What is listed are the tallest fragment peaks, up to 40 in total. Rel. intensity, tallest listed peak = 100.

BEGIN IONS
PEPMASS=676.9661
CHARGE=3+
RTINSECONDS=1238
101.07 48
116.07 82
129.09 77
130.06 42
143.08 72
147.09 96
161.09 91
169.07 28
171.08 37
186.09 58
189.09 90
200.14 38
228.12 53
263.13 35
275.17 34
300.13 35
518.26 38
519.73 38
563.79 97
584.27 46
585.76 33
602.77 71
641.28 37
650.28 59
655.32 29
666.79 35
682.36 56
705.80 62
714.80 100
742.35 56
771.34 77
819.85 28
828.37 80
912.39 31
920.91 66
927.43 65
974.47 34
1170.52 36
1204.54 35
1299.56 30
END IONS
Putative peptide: STGQNLEEDQGQSHNEQK (firm, 99%)
Precursor error: -0.8 ppm; Bonds covered: 11 of 17; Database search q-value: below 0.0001; Protein: GrpE protein homolog (GRPEL1, Q5ZHV6); Position in protein: 38-55; Taxon: Gallus gallus; Measured neutral mass: 2027.876 Da
Ion assignments: a2 = 161.09, internal GQ = 186.09, b2 = 189.09, y2 = 275.17, internal GQN = 300.13, y4 = 518.26, y9-NH3(2+) = 519.73, b6-NH3 = 584.27, y10(2+) = 585.76, y11-H2O(2+) = 641.28, y11(2+) = 650.28, y5 = 655.32, y12-H2O(2+) = 705.80, y12(2+) = 714.80, y6 = 742.35, y13(2+) = 771.34, y14-NH3(2+) = 819.85, y14(2+) = 828.37, y16-NH3(2+) = 912.39, y16(2+) = 920.91, y8 = 927.43, y10 = 1170.52, y11 = 1299.56

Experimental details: organism=Gallus gallus. The sample: strain: specific-pathogen-free White Leghorn; material: spleen; time: 4 days post-infection. Peptides were produced with trypsin as the protease. Acquisition instrument: Q Exactive.